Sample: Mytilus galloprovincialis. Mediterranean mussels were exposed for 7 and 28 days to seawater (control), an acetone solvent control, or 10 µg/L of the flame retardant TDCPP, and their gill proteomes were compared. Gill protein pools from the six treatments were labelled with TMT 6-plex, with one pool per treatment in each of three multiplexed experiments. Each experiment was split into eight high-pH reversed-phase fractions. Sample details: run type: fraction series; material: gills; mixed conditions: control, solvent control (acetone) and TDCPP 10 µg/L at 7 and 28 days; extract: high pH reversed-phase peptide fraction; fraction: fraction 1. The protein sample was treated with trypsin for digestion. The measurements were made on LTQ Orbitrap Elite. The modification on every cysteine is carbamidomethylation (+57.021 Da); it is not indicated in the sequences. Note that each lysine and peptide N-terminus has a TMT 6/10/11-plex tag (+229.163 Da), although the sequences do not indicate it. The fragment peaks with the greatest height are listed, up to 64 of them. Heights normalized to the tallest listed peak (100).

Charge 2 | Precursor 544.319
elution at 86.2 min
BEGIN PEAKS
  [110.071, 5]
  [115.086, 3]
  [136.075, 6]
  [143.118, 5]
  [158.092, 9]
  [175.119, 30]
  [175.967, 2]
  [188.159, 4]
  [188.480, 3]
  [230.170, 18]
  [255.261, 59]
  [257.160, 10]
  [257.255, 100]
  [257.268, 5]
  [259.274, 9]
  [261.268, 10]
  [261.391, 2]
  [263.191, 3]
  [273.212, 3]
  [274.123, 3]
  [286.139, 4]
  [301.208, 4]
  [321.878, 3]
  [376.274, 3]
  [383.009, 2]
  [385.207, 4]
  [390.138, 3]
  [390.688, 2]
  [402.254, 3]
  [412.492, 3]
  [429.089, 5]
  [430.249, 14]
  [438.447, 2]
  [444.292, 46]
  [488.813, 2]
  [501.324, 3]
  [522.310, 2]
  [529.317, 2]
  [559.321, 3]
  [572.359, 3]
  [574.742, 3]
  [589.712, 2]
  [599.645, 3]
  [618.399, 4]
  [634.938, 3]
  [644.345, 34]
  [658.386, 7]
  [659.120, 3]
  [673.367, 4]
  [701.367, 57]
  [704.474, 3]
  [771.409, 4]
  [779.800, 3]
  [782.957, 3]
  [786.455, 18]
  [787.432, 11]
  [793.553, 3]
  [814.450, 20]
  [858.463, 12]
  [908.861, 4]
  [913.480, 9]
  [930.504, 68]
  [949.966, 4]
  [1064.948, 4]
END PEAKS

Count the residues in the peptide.
8 residues.

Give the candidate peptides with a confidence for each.
AEVDGLVR
Conf.: 99%
Alternative assignments: none close

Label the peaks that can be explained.
y1+ 175.119
y4+ 444.292
y5+ 559.321
y6+ 658.386
y7+ 787.432
b1+ 301.208
b2+ 430.249
b3+ 529.317
b4+ 644.345
b5+ 701.367
b6+ 814.450
y1-NH3+ 158.092
y2-NH3+ 257.160
a1+ 273.212
a2+ 402.254
a3+ 501.324
a5+ 673.367
a6+ 786.455
int(DGL) 286.139
int(VDGL) 385.207
whole tag 230.170

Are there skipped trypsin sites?
No, none.